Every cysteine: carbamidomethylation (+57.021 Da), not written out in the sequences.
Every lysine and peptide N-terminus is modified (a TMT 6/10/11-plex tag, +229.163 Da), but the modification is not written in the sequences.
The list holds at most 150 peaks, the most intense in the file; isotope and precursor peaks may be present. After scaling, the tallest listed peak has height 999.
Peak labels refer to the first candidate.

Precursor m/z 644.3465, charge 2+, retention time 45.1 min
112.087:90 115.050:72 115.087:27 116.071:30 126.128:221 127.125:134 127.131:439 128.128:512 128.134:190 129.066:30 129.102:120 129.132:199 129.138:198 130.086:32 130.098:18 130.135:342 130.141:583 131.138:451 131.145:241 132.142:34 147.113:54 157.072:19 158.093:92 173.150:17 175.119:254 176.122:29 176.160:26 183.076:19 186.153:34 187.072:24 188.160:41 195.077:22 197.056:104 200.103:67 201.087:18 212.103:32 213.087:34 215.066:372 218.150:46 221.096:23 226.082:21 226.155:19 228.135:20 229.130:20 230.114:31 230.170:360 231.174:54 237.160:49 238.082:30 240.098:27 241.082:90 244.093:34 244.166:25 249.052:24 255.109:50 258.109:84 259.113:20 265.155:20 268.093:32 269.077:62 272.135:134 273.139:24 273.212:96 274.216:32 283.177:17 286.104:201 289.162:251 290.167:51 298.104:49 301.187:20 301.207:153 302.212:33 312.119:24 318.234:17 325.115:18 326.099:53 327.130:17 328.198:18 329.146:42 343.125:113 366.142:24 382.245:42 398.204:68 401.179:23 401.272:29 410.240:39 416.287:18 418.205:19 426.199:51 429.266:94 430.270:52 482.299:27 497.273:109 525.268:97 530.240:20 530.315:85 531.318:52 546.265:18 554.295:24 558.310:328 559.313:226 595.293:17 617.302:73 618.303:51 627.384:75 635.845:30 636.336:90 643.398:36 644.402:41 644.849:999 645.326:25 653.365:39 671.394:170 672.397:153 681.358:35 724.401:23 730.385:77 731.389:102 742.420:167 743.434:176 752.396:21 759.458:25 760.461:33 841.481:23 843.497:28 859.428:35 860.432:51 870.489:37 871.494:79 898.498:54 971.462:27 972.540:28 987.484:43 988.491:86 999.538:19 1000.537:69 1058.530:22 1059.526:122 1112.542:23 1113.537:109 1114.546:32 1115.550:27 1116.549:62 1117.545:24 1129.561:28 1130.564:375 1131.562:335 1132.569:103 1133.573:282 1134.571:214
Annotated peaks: 112.087 imm. R-NH3, 126.128 reporter ion, 127.125 reporter ion, 127.131 reporter ion, 128.128 reporter ion, 128.134 reporter ion, 129.132 reporter ion, 129.138 reporter ion, 130.135 reporter ion, 130.141 reporter ion, 131.138 reporter ion, 131.145 reporter ion, 132.142 reporter ion iso1, 158.093 y1-NH3, 175.119 y1, 176.122 y1 iso1, 230.170 cleaved tag, 231.174 cleaved tag iso1, 272.135 y2-NH3, 273.139 y2-NH3 iso1, 273.212 a1, 274.216 a1 iso1, 289.162 y2, 290.167 y2 iso1, 301.207 b1, 302.212 b1 iso1, 329.146 internal AQE, 401.179 y3-NH3, 401.272 a2, 418.205 y3, 429.266 b2, 430.270 b2 iso1, 530.315 a3, 531.318 a3 iso1, 546.265 y4, 558.310 b3, 559.313 b3 iso1, 617.302 y5, 618.303 y5 iso1, 643.398 a4, 671.394 b4, 730.385 y6, 859.428 y7, 870.489 b6, 987.484 y8, 999.538 b7
ID: AQEIAQENR (high, 99%)
Modifications: only the fixed ones; Monoisotopic mass: 1286.6782 Da; Precursor error: +0.2 ppm; Share of listed intensity explained: 48%; Bonds covered: 8 of 8; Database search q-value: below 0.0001; Taxon: Drosophila melanogaster; Precursor neutral mass: 1286.678 Da; Residues the ladder does not order: none

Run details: Sample from Drosophila melanogaster. Recorded for this sample: extract: iPOND streptavidin pull-down of EdU-labelled nascent chromatin; multiplexed conditions: EdU pulse and thymidine chase replicates. The sample was digested using trypsin. Precursor fragmentation: HCD.